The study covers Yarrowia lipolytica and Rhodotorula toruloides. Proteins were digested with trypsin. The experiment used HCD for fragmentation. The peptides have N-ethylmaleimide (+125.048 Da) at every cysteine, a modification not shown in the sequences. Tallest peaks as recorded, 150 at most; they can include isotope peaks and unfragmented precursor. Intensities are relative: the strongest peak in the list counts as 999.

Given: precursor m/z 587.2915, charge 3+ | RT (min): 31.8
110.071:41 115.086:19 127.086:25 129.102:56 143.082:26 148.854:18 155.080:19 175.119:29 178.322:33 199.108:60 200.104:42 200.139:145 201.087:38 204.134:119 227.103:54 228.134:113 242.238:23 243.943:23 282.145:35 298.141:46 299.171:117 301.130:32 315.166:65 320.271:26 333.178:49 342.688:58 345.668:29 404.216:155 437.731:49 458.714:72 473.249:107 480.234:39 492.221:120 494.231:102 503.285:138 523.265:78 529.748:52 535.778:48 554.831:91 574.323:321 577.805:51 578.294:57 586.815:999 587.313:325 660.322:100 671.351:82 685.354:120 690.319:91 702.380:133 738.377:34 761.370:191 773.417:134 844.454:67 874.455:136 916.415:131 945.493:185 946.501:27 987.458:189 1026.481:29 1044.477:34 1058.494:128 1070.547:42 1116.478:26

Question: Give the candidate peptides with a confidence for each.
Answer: GPEAHPTPEAAQAVAEGK
Confidence: 99%

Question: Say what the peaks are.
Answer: 574.323 [y6+], 987.458 [b10+], 404.216 [y4+], 503.285 [y5+], 773.417 [y8+], 702.380 [y7+], 916.415 [b9+], 1058.494 [b11+], 492.221 [b5+], 685.354 [y7-NH3+], 204.134 [y2+], 299.171 [internal-QAV], 494.231 [b10++], 690.319 [b7+], 458.714 [b9++], 844.454 [y9+], 315.166 [y3-H2O+], 199.108 [internal-PT], 342.688 [y7-H2O++], 129.102 [y1-H2O+], 227.103 [internal-PE], 529.748 [b11++], 333.178 [y3+], 535.778 [y11++], 298.141 [internal-PEA], 200.104 [internal-AQ], 1070.547 [y11+], 110.071 [Imm-H], 201.087 [internal-EA], 345.668 [b7++], 143.082 [internal-AA], 127.086 [a2+], 155.080 [b2+], 115.086 [internal-AA-CO]

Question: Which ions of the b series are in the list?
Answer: b2, b5, b7, b9, b10 and b11.